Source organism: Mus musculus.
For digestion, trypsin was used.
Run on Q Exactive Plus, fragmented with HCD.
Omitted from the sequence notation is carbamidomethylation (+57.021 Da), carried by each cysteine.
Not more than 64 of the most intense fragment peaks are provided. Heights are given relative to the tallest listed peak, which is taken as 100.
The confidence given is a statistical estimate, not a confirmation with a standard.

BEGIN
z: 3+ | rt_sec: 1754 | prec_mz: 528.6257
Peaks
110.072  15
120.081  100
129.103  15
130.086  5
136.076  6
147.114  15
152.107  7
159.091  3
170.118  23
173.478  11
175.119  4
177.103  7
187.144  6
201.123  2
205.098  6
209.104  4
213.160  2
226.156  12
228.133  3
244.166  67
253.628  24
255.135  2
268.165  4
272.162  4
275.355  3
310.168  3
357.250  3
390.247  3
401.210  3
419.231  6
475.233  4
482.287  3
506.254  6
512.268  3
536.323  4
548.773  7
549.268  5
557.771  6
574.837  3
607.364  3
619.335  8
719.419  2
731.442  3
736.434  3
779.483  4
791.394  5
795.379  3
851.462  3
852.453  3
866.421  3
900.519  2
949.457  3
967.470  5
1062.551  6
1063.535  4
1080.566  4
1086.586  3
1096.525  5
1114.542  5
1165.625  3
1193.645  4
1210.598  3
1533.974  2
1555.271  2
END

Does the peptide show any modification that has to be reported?
Yes, it bears hydroxyisobutyrylation on K3.

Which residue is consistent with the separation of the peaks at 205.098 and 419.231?
The two peaks differ by 214.133; this matches lysine (K) with hydroxyisobutyrylation, residue mass 214.132.

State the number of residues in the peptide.
It has 13 residues.

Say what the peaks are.
immonium H 110.072 | immonium F 120.081 | y1-H2O 129.103 | y1-NH3 130.086 | y1 147.114 | immonium W 159.091 | a2 177.103 | b2 205.098 | internal AH 209.104 | y2-H2O 226.156 | y2 244.166 | internal GK[+86.0368] 272.162 | y3 357.250 | y7++ 390.247 | b3 419.231 | b9-H2O++ 548.773 | b9++ 557.771 | y7 779.483 | b9-H2O 1096.525 | b9 1114.542 | y10 1165.625 | b10-NH3 1210.598

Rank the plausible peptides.
  FGK[+86.0368]EWAHATIIPK	strong